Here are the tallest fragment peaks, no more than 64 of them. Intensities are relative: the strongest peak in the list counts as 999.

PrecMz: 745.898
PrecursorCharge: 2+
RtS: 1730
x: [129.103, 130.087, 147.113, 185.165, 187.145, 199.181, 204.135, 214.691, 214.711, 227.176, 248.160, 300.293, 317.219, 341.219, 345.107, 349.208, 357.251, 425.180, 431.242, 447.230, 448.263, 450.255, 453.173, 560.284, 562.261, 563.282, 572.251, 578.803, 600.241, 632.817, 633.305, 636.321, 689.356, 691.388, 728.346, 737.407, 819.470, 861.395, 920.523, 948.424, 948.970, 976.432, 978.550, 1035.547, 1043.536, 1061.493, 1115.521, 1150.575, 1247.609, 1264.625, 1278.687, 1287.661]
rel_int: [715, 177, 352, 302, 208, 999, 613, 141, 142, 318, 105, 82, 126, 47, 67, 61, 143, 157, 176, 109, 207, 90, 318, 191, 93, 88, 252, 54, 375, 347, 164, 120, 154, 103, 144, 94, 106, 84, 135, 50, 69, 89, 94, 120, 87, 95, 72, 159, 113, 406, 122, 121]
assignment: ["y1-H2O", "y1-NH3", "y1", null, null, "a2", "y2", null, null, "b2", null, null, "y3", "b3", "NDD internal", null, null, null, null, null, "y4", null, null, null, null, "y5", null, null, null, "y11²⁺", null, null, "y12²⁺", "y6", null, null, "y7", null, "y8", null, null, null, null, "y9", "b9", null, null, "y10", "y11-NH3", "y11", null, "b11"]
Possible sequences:
1. LINDDTKKDMLGK - 0.99
Explained intensity: 57% | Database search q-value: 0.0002 | Protein's organism: Plasmodium falciparum | Measured neutral mass: 1489.781 Da

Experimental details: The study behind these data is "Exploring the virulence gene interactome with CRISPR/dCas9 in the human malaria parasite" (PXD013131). Species of origin: Plasmodium falciparum 3D7. Sample details: strain: 3D7. Digestion of the proteins employed trypsin. MS instrument: Q Exactive HF-X | fragmentation: HCD.